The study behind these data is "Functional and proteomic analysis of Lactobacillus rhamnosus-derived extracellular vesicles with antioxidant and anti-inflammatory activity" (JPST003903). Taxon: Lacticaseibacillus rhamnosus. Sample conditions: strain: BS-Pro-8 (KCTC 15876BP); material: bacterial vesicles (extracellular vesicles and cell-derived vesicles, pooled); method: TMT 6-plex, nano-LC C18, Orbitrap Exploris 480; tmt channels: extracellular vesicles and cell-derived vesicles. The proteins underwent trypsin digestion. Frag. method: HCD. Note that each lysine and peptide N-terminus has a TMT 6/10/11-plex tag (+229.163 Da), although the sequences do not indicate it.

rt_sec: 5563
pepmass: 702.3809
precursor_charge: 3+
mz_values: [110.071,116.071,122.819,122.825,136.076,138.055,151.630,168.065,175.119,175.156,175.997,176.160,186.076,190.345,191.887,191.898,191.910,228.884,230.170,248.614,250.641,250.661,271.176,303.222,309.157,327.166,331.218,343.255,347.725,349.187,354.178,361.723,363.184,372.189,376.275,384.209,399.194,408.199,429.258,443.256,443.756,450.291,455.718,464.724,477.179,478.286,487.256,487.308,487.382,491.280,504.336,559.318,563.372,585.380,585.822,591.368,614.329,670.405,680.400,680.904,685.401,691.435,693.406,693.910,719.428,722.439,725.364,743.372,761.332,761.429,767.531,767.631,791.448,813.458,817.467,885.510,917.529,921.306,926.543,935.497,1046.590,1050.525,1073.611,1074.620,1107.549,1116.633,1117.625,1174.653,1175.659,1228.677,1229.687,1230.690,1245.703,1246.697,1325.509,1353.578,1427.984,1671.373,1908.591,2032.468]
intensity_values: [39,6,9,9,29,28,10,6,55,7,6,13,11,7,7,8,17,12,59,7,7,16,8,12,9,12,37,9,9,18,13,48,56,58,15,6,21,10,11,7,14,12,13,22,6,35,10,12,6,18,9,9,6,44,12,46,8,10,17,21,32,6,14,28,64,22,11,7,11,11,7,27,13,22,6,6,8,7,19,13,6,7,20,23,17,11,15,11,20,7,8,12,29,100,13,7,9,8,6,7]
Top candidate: IIEHYLGN[Deamidated]GSAESQK - 0.99
Modified residues: deamidation on N8; Formula: C87[13C]8H151N21[15N]2O30; Precursor error: +0.1 ppm; Share of listed intensity explained: 24%; Cleavages seen: 12 of 14; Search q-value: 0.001
Peak assignments: 376.275 -> y1+, 504.336 -> y2+, 591.368 -> y3+, 791.448 -> y5+, 935.497 -> y7+, 1050.525 -> y8+, 1107.549 -> y9+, 343.255 -> b1+, 585.380 -> b3+, 722.439 -> b4+, 361.723 -> b4++, 885.510 -> b5+, 443.256 -> b5++, 585.822 -> b8++, 614.329 -> b9++, 487.308 -> y2-NH3+, 110.071 -> H immonium, 136.076 -> Y immonium, 230.170 -> intact tag